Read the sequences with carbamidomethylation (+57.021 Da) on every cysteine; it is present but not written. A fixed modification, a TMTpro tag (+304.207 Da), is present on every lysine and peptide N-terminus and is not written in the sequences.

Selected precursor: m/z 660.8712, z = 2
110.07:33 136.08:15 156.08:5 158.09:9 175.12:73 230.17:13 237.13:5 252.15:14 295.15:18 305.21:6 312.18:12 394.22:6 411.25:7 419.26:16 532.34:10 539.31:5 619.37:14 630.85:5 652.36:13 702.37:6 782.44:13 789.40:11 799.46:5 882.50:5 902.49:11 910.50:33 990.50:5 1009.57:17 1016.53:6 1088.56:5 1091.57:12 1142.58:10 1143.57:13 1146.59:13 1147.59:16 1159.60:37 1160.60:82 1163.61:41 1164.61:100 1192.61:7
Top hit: NLSYQVHR, probability 99%
Molecular formula: C52[13C]7H94N16[15N]2O16 | Monoisotopic mass: 1319.7271 Da | Error: +0.6 ppm | Bond coverage: 7 of 7 | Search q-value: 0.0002 | From protein: Catenin delta-1 (CTNND1, O60716) | Residues: 585-592 | Taxon: Homo sapiens | Precursor neutral mass: 1319.728 Da | Residues whose order the peaks leave open: none
Peak annotations: 110.07 Imm-H; 136.08 Imm-Y; 158.09 y_1-17; 175.12 y_1; 237.13 int VH; 295.15 y_2-17; 305.21 intact tag; 312.18 y_2; 394.22 y_3-17; 411.25 y_3; 419.26 b_1; 532.34 b_2; 539.31 y_4; 619.37 b_3; 652.36 prec-17^2; 702.37 y_5; 782.44 b_4; 789.40 y_6; 882.50 a_5; 902.49 y_7; 910.50 b_5; 1009.57 b_6

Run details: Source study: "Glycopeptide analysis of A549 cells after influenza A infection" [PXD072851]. Host proteins cross-linked to influenza A haemagglutinin were knocked down by siRNA in A549 cells, and the effect on the host proteome and on haemagglutinin glycosylation after infection was measured. Full proteome and glycopeptide-enriched samples were TMT-labelled, pooled and pre-fractionated before LC-MS/MS; these runs are full-proteome fractions of one TMT set. Cells lysed in strong lysis buffer, trypsin digestion, TMT labelling, glycopeptide enrichment with phenylboronic acid beads (glyco proteome), off-line pre-fractionation, nano-LC-MS/MS on Orbitrap (Q Exactive Plus / Exploris 480). The peptides result from digestion with trypsin. MS2 fragmentation method: HCD.